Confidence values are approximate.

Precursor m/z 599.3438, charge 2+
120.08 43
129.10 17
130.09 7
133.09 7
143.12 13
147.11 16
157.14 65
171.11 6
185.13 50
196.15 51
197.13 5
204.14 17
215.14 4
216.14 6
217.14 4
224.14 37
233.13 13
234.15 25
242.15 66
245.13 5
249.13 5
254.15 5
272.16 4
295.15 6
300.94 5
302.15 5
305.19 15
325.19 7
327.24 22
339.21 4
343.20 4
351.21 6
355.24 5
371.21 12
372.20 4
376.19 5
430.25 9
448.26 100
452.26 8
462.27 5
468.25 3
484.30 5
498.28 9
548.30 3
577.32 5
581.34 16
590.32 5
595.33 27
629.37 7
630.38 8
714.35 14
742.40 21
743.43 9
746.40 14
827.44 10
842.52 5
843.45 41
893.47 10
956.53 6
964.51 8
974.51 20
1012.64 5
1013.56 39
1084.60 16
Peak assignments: [(147.11, "y1"), (204.14, "y2"), (351.21, "y3"), (448.26, "y4"), (595.33, "y5"), (742.40, "y6"), (843.45, "y7"), (1013.56, "y9"), (1084.60, "y10"), (185.13, "b2"), (242.15, "b3"), (355.24, "b4"), (129.10, "y1-H2O"), (130.09, "y1-NH3"), (430.25, "y4-H2O"), (498.28, "y9-H2O(2+)"), (224.14, "b3-H2O"), (157.14, "a2"), (327.24, "a4"), (143.12, "int. GL-CO"), (171.11, "int. GL"), (197.13, "int. LT-H2O"), (215.14, "int. LT"), (217.14, "int. FP-CO"), (245.13, "int. FP"), (249.13, "int. TF"), (254.15, "int. GLT-H2O"), (272.16, "int. GLT"), (295.15, "int. FF"), (302.15, "int. PFG"), (343.20, "int. AGLT"), (120.08, "imm. F")]
Call: LAGLTFFPFGK
Assignment confidence: 99%
Intensity explained: 68%
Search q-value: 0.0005
Measured neutral mass: 1196.673 Da

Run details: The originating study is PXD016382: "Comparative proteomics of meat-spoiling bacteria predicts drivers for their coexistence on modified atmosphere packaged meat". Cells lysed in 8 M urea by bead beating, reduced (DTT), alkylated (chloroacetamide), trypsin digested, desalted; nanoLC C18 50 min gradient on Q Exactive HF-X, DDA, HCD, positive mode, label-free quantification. The sample: material: bacterial cells; medium: meat simulation medium; time: exponential growth phase. The peptides come from proteins digested with trypsin. These are HCD spectra acquired on Q Exactive HF-X.